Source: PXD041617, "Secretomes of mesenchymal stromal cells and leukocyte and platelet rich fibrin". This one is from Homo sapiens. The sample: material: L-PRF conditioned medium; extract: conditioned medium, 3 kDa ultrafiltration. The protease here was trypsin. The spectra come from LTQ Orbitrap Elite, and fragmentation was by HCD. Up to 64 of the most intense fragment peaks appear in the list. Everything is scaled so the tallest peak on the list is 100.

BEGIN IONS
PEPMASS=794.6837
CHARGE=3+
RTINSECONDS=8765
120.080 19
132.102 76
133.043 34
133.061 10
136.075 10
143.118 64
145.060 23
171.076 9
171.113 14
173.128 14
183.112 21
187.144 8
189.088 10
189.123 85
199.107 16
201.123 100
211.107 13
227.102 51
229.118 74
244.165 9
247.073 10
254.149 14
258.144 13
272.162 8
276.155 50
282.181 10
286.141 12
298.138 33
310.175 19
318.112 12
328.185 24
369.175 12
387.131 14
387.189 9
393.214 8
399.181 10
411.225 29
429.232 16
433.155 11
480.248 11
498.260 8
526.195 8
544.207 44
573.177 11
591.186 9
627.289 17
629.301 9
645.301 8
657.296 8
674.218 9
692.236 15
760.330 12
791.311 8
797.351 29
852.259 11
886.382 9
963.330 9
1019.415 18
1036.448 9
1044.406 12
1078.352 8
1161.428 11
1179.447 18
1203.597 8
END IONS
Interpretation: EVVTSEDGSDC[+57.0215]PEAMDLGTLSGI (confidence 90%)
Modified residues: carbamidomethylation on C11
Formula: C96H156N24O42S2
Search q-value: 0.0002
Source protein: Fibrinogen alpha chain (FGA, P02671)
Measured neutral mass: 2381.029 Da
Specificity: one end was not made by the enzyme
Order not fixed by the main ion series: E1-V2, S5-E6, G8-D10, P12-L20
Peak annotations: 132.10 is y1 +I | 189.12 is y2 +G | 276.16 is y3 +S | 1203.60 is y12 | 229.12 is b2 +EV | 328.19 is b3 +V | 429.23 is b4 +T | 645.30 is b6 +SE | 760.33 is b7 +D | 1019.42 is b10 +GSD | 1179.45 is b11 +C[+57.0215] | 171.11 is y2-H2O | 258.14 is y3-H2O | 211.11 is b2-H2O | 310.18 is b3-H2O | 411.23 is b4-H2O | 498.26 is b5-H2O | 627.29 is b6-H2O | 886.38 is b9-H2O | 1161.43 is b11-H2O | 201.12 is a2 | 145.06 is int GS | 171.08 is int TS-H2O | 189.09 is int TS | 199.11 is int PE-CO | 227.10 is int PE | 247.07 is int MD | 254.15 is int LGT-H2O | 272.16 is int LGT | 286.14 is int DLG | 298.14 is int PEA | 318.11 is int AMD | 387.13 is int C[+57.0215]PE | 387.19 is int DLGT | 433.16 is int TSED | 544.21 is int PEAMD | 133.04 is imm. C(cam)